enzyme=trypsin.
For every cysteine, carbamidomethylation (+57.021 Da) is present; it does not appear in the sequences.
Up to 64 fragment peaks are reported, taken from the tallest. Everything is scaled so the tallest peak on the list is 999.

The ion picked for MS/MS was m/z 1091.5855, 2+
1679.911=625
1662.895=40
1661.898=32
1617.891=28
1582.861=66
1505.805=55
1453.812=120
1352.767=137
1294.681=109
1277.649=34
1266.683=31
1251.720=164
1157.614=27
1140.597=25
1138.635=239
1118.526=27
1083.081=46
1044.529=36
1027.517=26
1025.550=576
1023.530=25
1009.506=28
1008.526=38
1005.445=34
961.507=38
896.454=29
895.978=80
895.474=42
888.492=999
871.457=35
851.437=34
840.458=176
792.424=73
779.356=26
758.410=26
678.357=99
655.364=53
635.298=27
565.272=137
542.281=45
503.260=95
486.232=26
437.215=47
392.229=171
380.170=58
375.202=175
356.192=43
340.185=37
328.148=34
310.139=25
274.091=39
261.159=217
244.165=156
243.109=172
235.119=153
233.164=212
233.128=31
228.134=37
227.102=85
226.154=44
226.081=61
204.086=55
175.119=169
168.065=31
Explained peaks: 175.119 is y1, 227.102 is internal PE, 228.134 is internal LN, 233.164 is a2, 235.119 is internal HP, 243.109 is internal NQ, 261.159 is b2, 310.139 is internal PET-H2O, 328.148 is internal PET, 356.192 is internal LNQ, 375.202 is b3, 437.215 is y3, 486.232 is b4-NH3, 503.260 is b4, 542.281 is internal PETTL, 565.272 is y4, 655.364 is internal PETTLL, 678.357 is y5, 840.458 is y14^2, 871.457 is y7-NH3, 888.492 is y7, 895.474 is y15-H2O^2, 895.978 is y15-NH3^2, 961.507 is y16^2, 1008.526 is y8-NH3, 1025.550 is y8, 1027.517 is b9-NH3, 1044.529 is b9, 1083.081 is precursor-NH3^2, 1138.635 is y9, 1140.597 is b10-NH3, 1157.614 is b10, 1251.720 is y10, 1266.683 is a11, 1277.649 is b11-NH3, 1294.681 is b11, 1352.767 is y11, 1453.812 is y12, 1582.861 is y13, 1617.891 is b14, 1661.898 is y14-H2O, 1662.895 is y14-NH3, 1679.911 is y14
Proposed sequence: FLNQPETTLLHPIIQFDR (99%)
Chemical formula: C101H156N26O28; Monoisotopic mass: 2181.1582 Da; Mass error: -0.8 ppm; Backbone bonds with an ion: 14 of 17; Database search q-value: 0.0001